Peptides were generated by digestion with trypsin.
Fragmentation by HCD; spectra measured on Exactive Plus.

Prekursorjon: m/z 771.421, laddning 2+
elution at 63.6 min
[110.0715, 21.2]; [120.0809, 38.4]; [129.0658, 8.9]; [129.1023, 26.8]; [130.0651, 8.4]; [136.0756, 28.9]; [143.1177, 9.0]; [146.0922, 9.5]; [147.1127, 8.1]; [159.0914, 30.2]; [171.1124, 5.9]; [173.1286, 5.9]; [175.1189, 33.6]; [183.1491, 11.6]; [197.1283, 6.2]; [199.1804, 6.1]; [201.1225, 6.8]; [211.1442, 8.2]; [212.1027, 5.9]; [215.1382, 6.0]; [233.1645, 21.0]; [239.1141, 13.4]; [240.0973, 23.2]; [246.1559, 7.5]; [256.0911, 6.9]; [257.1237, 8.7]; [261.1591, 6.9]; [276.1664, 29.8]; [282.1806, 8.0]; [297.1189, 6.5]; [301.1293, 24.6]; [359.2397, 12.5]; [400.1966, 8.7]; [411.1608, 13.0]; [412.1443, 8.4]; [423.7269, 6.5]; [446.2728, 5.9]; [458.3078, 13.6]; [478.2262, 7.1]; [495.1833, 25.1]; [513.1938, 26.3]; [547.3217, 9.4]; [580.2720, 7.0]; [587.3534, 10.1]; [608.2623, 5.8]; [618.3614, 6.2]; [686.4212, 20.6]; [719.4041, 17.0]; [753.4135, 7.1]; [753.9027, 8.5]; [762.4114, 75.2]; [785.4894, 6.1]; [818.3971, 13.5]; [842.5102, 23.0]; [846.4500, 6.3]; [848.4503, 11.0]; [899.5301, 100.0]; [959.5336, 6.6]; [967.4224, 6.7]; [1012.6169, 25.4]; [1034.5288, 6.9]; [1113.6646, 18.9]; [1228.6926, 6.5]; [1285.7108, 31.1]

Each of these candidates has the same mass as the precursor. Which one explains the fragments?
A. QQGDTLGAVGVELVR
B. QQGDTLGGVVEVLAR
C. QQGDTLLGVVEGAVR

B, peptide QQGDTLGGVVEVLAR. Matches among the b and y ions: 8 for A, 14 for B and 7 for C.

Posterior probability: 99%
Fragment assignments: {"175.1189": "y1", "246.1559": "y2", "359.2397": "y3", "458.3078": "y4", "587.3534": "y5", "686.4212": "y6", "785.4894": "y7", "842.5102": "y8", "899.5301": "y9", "1012.6169": "y10", "1113.6646": "y11", "1228.6926": "y12", "1285.7108": "y13", "257.1237": "b2", "239.1141": "b2-H2O", "240.0973": "b2-NH3", "297.1189": "b3-NH3", "411.1608": "b4-H2O", "412.1443": "b4-NH3", "513.1938": "b5-NH3", "762.4114": "precursor-H2O^2", "143.1177": "internal LG-CO", "171.1124": "internal LG", "197.1283": "internal TL-H2O", "215.1382": "internal TL"}